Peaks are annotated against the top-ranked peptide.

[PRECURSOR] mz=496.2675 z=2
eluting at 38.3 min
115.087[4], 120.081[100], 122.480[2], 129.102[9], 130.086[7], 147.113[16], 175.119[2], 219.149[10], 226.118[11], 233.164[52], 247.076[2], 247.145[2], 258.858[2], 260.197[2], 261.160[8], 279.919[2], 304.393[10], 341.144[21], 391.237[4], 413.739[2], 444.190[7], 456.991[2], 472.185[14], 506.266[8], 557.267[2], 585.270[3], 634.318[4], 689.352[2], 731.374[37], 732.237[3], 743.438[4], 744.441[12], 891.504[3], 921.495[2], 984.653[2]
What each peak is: 147.113 -> y(1)+ +K | 260.197 -> y(2)+ +L | 391.237 -> y(3)+ +M | 506.266 -> y(4)+ +D | 634.318 -> y(5)+ +Q | 731.374 -> y(6)+ +P | 261.160 -> b(2)+ +IF | 129.102 -> y(1)-H2O+ | 130.086 -> y(1)-NH3+ | 233.164 -> a(2)+ | 226.118 -> int. PQ | 247.076 -> int. DM | 341.144 -> int. PQD | 472.185 -> int. PQDM | 585.270 -> int. PQDML | 120.081 -> imm F
Candidate: IFPQDMLK (99%)
Error: -0.4 ppm
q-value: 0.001

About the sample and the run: The sample material stems from Prorocentrum donghaiense. Experimental condition: material: cells (field phytoplankton); setting: coastal sea, dinoflagellate bloom area; extract: tryptic peptides, high-pH reversed-phase fraction. Digestion enzyme: trypsin. The peptide ions were fragmented by HCD; the mass spectrometer was Q Exactive HF.